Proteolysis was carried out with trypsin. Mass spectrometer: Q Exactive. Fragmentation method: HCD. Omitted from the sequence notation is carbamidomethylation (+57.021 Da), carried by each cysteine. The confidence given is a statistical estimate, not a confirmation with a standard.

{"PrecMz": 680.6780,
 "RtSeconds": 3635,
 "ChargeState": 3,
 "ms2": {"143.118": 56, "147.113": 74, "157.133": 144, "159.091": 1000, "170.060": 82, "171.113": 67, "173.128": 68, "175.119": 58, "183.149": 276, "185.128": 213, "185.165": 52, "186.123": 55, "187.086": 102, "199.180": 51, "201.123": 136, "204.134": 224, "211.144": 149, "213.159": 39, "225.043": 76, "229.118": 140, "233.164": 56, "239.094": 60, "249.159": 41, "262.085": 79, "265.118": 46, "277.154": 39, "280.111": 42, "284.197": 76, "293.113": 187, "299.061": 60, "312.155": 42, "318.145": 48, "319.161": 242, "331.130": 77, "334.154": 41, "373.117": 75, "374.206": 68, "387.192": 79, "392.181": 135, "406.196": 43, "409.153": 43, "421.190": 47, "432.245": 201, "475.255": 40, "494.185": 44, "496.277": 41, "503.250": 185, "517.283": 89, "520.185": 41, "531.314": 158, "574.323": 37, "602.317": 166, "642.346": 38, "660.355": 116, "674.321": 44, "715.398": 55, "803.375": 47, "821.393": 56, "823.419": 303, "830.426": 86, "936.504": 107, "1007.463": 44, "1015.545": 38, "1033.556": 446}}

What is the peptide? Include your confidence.
LAVETCFWPLYEVIDGK
Confidence: confident

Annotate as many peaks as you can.
159.091  imm. W
1033.556  y9
823.419  y7
183.149  internal PL-CO
319.161  y3
204.134  y2
185.128  b2
432.245  y4
293.113  internal YE
503.250  internal PLYE
602.317  internal PLYEV
531.314  y5
211.144  internal PL
157.133  a2
229.118  internal VE
201.123  internal VE-CO
392.181  internal YEV
660.355  y6
936.504  y8
517.283  y9++
262.085  internal TC
284.197  b3
147.113  y1
374.206  internal PLY
171.113  internal AV
821.393  b7
143.118  internal AV-CO
715.398  internal PLYEVI
186.123  y2-H2O
185.165  internal VI-CO
803.375  b7-H2O
265.118  internal YE-CO
494.185  internal CFW
1007.463  b8
674.321  b6
409.153  internal TCF
406.196  internal LYE
249.159  internal LY-CO
496.277  b5-H2O
334.154  internal FW
213.159  internal VI
277.154  internal LY
642.346  y6-H2O
1015.545  y9-H2O

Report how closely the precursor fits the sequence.
We calculate m/z 680.6764, so the error is +2.3 ppm.

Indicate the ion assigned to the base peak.
At m/z 159.091 the ion is imm. W, which denotes the immonium ion of tryptophan.